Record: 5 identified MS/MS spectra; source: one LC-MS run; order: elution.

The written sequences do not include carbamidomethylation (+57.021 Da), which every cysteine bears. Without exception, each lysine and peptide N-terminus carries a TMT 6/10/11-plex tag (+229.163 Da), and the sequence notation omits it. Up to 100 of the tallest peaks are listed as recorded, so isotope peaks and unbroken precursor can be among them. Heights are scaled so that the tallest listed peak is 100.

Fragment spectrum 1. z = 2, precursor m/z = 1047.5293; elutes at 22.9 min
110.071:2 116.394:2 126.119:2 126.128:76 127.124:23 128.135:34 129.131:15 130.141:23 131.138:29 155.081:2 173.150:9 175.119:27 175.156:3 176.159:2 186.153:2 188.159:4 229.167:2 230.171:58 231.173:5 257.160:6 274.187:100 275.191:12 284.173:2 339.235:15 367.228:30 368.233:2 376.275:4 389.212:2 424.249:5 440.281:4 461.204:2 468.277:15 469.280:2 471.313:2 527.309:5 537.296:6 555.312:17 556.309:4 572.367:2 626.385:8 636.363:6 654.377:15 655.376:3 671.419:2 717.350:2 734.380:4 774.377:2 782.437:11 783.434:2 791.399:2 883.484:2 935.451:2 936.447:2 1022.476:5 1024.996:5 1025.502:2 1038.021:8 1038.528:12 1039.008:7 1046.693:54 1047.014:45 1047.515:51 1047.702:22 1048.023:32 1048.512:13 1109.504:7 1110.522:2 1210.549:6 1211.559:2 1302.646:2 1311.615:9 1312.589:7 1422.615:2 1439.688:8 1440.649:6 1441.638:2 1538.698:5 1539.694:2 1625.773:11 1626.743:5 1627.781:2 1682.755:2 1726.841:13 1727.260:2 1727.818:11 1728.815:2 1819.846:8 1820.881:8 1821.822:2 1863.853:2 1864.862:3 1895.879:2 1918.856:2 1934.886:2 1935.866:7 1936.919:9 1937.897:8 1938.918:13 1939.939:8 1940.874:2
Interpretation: HTSVQTTSSGSGPFTDVR picked at isotope +1
Reliability: 99%
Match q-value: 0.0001; From protein: Fibronectin (FN1, P02751); Neutral mass: 2093.044 Da (M+1 peak)
Interpreted peaks: Imm-H 110.07, reporter ion 126.12, reporter ion 126.13, reporter ion 127.12, reporter ion 128.14, reporter ion 129.13, reporter ion 130.14, reporter ion 131.14, int(GP) 155.08, y1 175.12, tag ion 230.17, tag ion isotope 231.17, y2-NH3 257.16, y2 274.19, y2 isotope 275.19, a1 339.24, b1 367.23, b1 isotope 368.23, y3 389.21, a2 440.28, int(PFTD) 461.20, b2 468.28, b2 isotope 469.28, a3 527.31, b3-H2O 537.30, b3 555.31, a4 626.39, b4-H2O 636.36, b4 654.38, b4 isotope 655.38, y6-NH3 717.35, y6 734.38, y7-NH3 774.38, b5 782.44, b5 isotope 783.43, y7 791.40, b6 883.48, y9 935.45, y9 isotope 936.45, y10 1022.48, prec-H2O(2+) 1038.02, prec-NH3(2+) 1038.53, y11 1109.50, y12 1210.55, y12 isotope 1211.56, b11 1302.65, y13 1311.62, y14 1439.69, y16 1625.77, y17 1726.84, b16 1819.85

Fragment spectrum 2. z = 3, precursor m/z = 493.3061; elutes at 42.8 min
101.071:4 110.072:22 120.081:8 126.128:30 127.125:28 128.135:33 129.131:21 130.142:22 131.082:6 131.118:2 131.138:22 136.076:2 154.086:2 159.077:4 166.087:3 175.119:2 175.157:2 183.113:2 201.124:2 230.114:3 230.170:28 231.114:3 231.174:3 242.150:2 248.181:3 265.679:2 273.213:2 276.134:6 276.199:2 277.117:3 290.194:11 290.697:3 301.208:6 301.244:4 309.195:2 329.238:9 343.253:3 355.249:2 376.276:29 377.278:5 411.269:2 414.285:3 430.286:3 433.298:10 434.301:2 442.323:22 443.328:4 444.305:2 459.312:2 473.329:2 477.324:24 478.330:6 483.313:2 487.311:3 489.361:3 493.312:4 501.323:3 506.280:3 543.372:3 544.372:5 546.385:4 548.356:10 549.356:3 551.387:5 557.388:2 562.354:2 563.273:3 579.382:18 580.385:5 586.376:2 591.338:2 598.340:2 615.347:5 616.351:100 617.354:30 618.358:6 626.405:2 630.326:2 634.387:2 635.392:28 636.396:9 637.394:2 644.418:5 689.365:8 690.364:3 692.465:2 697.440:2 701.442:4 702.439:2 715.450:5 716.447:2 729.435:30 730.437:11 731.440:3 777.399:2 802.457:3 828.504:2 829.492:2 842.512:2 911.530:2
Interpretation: ALSDLISATK picked at isotope +1
Reliability: 99%
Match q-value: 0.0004; From protein: Talin-2 (TLN2, Q9Y4G6); Neutral mass: 1476.896 Da (M+1 peak)
Interpreted peaks: reporter ion 126.13, reporter ion 127.13, reporter ion 128.14, reporter ion 129.13, reporter ion 130.14, int(SA-CO) 131.08, reporter ion 131.14, int(SA) 159.08, int(LS-H2O) 183.11, int(LS) 201.12, tag ion 230.17, tag ion isotope 231.17, y3-H2O(2+) 265.68, a1 273.21, b1 301.21, y4-H2O(2+) 309.20, y1 376.28, y1 isotope 377.28, y2-H2O 459.31, a3 473.33, y2 477.32, y2 isotope 478.33, b3-H2O 483.31, b3 501.32, y3 548.36, y3 isotope 549.36, b4-H2O 598.34, b4 616.35, b4 isotope 617.35, b4 2nd isotope 618.36, y4 635.39, y4 isotope 636.40, y4 2nd isotope 637.39, a5 701.44, a5 isotope 702.44, b5 729.44, b5 isotope 730.44, b5 2nd isotope 731.44, b6 842.51

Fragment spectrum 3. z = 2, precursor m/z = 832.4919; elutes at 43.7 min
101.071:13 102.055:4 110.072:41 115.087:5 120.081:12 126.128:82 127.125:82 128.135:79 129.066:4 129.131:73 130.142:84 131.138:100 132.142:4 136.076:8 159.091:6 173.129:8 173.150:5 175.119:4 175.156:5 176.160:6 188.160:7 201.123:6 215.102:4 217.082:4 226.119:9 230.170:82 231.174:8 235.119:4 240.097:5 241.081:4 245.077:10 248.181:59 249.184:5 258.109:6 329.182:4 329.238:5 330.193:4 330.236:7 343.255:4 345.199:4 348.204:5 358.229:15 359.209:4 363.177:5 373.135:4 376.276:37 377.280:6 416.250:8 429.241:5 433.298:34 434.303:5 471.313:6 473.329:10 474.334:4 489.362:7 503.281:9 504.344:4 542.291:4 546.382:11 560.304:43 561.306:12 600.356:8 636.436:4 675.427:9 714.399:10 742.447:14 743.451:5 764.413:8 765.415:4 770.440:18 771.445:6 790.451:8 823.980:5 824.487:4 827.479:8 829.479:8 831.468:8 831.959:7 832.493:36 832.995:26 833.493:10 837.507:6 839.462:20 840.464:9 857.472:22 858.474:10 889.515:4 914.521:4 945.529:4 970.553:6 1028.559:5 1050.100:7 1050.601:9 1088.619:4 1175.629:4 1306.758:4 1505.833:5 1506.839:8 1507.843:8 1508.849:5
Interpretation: QLENLSNFIK
Reliability: 99%
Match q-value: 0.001; From protein: Calponin-2 (CNN2, Q99439); Neutral mass: 1662.969 Da
Interpreted peaks: Imm-Q 101.07, Imm-E 102.06, Imm-F 120.08, reporter ion 126.13, reporter ion 127.13, reporter ion 128.14, reporter ion 129.13, reporter ion 130.14, reporter ion 131.14, reporter ion isotope 132.14, tag ion 230.17, tag ion isotope 231.17, a1 330.24, b1 358.23, y1 376.28, y1 isotope 377.28, b2 471.31, y2 489.36, b3 600.36, y3 636.44, b4 714.40, prec-NH3(2+) 823.98, prec-NH3(2+) isotope 824.49, b5 827.48, prec(2+) 832.49, prec(2+) isotope 833.00, prec(2+) 2nd isotope 833.49, y5 837.51, b6 914.52, b7 1028.56, b8 1175.63, y9 1306.76

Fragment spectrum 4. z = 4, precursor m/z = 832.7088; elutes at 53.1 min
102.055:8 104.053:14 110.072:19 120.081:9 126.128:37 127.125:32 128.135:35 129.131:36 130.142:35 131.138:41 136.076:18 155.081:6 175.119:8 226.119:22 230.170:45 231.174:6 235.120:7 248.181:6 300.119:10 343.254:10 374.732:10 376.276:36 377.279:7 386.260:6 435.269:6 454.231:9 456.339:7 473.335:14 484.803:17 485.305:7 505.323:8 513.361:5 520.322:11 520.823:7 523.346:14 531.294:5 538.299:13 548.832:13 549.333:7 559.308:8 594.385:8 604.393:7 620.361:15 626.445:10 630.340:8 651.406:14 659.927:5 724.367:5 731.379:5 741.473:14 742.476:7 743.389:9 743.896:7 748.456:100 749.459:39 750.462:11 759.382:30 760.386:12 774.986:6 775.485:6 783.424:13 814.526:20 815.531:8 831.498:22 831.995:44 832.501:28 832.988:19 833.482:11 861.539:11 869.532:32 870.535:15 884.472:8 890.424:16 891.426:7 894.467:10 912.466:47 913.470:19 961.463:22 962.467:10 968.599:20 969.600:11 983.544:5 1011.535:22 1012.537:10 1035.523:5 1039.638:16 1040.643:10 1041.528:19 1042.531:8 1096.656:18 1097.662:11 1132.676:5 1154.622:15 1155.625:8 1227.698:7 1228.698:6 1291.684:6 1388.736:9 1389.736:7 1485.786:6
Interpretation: GGTNAEMAPQIDYTVMVFKPIVEK picked at isotope +2
Reliability: 85%
Other candidates: GGTNAEMAPQ[Deamidated]IDYTVMVFKPIVEK picked at isotope +1 (prob. 10%)
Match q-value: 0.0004; From protein: RNA 3'-terminal phosphate cyclase (RTCA, O00442); Neutral mass: 3326.806 Da (M+2 peak)
Interpreted peaks (best match): Imm-E 102.06, Imm-M 104.05, Imm-F 120.08, reporter ion 126.13, reporter ion 127.13, reporter ion 128.14, reporter ion 129.13, reporter ion 130.14, reporter ion 131.14, Imm-Y 136.08, tag ion 230.17, tag ion isotope 231.17, y1 376.28, y1 isotope 377.28, int(PQID) 454.23, y2 505.32, b4 559.31, y3 604.39, b5 630.34, y7-NH3(2+) 651.41, y7(2+) 659.93, b6 759.38, b6 isotope 760.39, y9(2+) 774.99, y9(2+) isotope 775.49, y5 814.53, y5 isotope 815.53, b7 890.42, b7 isotope 891.43, b8 961.46, b8 isotope 962.47

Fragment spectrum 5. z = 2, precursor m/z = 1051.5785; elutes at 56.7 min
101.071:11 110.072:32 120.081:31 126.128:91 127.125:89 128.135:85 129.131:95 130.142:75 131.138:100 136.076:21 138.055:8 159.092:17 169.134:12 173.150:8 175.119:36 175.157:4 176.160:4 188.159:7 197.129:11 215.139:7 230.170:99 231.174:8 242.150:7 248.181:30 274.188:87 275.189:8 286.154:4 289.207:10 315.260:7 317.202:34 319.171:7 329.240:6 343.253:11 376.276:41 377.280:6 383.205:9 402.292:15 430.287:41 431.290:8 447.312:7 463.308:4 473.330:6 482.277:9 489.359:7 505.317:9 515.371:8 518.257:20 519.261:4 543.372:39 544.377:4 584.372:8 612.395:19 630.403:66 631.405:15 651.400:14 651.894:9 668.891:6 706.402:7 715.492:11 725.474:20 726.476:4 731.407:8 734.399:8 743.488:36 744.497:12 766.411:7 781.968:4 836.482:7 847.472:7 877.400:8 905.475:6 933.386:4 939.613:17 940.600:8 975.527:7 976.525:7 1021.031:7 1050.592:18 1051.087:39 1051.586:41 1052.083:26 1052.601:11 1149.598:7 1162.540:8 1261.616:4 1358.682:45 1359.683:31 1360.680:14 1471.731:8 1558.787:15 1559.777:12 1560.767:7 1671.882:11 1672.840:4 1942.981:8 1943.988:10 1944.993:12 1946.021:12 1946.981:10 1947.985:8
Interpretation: SLLSLPVWVLMDEDVR picked at isotope +1
Reliability: 99%
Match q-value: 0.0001; From protein: Neutrophil cytosol factor 4 (NCF4, Q15080); Neutral mass: 2101.142 Da (M+1 peak)
Interpreted peaks: reporter ion 126.13, reporter ion 127.13, reporter ion 128.14, reporter ion 129.13, reporter ion 130.14, reporter ion 131.14, Imm-W 159.09, int(PV-CO) 169.13, y1 175.12, int(PV) 197.13, tag ion 230.17, tag ion isotope 231.17, y2 274.19, y2 isotope 275.19, int(VW) 286.15, a1 289.21, b1 317.20, int(PVW) 383.21, a2 402.29, b2 430.29, b2 isotope 431.29, int(PVWV) 482.28, a3 515.37, y4 518.26, y4 isotope 519.26, b3 543.37, b3 isotope 544.38, b4-H2O 612.40, b4 630.40, b4 isotope 631.41, a5 715.49, b5-H2O 725.47, b5-H2O isotope 726.48, b5 743.49, b5 isotope 744.50, y7 877.40, b7 939.61, prec(2+) 1051.09, prec(2+) isotope 1051.59, prec(2+) 2nd isotope 1052.08, y10 1261.62, y11 1358.68, y11 isotope 1359.68, y11 2nd isotope 1360.68, y13 1558.79, y14 1671.88

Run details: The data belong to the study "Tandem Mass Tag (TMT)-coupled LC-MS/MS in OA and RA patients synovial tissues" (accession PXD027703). Organism: Homo sapiens. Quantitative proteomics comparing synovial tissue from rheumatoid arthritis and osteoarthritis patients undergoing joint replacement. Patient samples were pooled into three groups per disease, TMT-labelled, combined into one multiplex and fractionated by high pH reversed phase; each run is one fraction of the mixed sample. Digestion was done with trypsin. Fragment spectra were generated by HCD and measured on Q Exactive.